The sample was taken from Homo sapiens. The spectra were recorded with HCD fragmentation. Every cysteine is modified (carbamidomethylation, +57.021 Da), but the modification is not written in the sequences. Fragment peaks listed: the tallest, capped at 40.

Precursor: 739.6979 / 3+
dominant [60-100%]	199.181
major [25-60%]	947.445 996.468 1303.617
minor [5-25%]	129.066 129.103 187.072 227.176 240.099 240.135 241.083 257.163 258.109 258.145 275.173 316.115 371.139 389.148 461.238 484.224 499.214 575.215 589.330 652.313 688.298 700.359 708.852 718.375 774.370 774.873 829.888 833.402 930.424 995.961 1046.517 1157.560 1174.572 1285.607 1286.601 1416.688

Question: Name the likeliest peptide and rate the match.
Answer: LLGEEQMIEQVNDEKGEQK, probability 99%

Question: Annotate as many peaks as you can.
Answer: 199.181 a2, 947.445 y8, 996.468 y17^2 13C, 1303.617 y11, 1046.517 y9, 718.375 y6, 995.961 y17^2, 227.176 b2, 461.238 y4, 240.099 int. EQ-18, 187.072 int. GE, 589.330 y5, 1157.560 y10-17, 258.109 int. EQ, 258.145 y2-17, 371.139 int. EQM-18, 774.873 y13^2 13C, 833.402 y7, 774.370 y13^2, 1416.688 y12, 652.313 y11^2, 316.115 int. GEE, 930.424 y8-17, 129.103 y1-18, 275.173 y2, 829.888 y14-17^2, 708.852 y12^2, 1286.601 y11-17, 1174.572 y10, 1285.607 y11-18, 257.163 y2-18, 389.148 int. EQM, 700.359 y6-18

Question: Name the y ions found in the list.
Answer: y2, y4, y5, y6, y7, y8, y9, y10, y11, y12, y13 and y17.